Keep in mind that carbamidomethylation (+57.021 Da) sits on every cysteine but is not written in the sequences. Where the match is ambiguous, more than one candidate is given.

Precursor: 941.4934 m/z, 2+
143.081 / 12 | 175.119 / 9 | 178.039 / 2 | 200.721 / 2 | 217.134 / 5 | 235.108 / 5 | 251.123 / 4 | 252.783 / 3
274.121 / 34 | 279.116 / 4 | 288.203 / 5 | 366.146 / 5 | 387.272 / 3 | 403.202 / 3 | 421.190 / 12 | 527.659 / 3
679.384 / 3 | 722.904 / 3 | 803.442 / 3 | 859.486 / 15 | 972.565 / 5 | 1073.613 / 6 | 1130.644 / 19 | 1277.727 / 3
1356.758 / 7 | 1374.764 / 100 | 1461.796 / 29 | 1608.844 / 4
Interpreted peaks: 175.119 y1 +R, 288.203 y2 +L, 387.272 y3 +V, 859.486 y7, 972.565 y8 +I, 1073.613 y9 +T, 1130.644 y10 +G, 1374.764 y12 +PF, 1461.796 y13 +S, 143.081 b1 +[Carbamyl]-V, 274.121 b2 +M, 421.190 b3 +F, 1356.758 y12-H2O, 235.108 internal FS, 251.123 internal MF-CO, 279.116 internal MF, 366.146 internal MFS
Putative peptide: [Carbamyl]-VMFSPFGTIEELTVLR, 85%
Modifications: carbamylation on the N-terminus | Precursor neutral mass: 1880.972 Da

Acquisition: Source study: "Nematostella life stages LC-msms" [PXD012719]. The sample was prepared from Nematostella vectensis. Proteolysis was carried out with trypsin. Spectra from Q Exactive. The software merged each recognised isotope cluster into one peak at charge 1.